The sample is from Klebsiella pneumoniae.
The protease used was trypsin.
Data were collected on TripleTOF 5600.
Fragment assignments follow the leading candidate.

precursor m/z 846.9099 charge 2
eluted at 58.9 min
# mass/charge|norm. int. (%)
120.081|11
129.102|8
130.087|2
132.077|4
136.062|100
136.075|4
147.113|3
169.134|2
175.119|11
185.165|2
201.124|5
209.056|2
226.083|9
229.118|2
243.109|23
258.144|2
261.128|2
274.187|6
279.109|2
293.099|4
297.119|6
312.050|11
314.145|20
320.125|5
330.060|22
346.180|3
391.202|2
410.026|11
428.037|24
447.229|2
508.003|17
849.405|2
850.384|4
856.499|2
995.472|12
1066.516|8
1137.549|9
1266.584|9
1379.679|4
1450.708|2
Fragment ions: y1 +R at 175.119 | y3 +GN at 346.180 | y4 +T at 447.229 | y8 at 995.472 | y9 +A at 1066.516 | y10 +A at 1137.549 | y11 +E at 1266.584 | y12 +L at 1379.679 | y13 +A at 1450.708 | b2 +NQ at 243.109 | b3 +A at 314.145 | b2-NH3 at 226.083 | b3-NH3 at 297.119 | imm F at 120.081
Plausible peptides:
* NQALEAAFC(cam)QLTGNR | 99%
Modified residues: carbamidomethylation on C9 | Molecular formula: C70H113N23O24S | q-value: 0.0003 | Protein: UDP-4-amino-4-deoxy-L-arabinose--oxoglutarate aminotransferase (arnB, A6TFA0) | Neutral mass: 1691.805 Da | Residues the ladder does not order: N1-Q2, F8-L11, G13-N14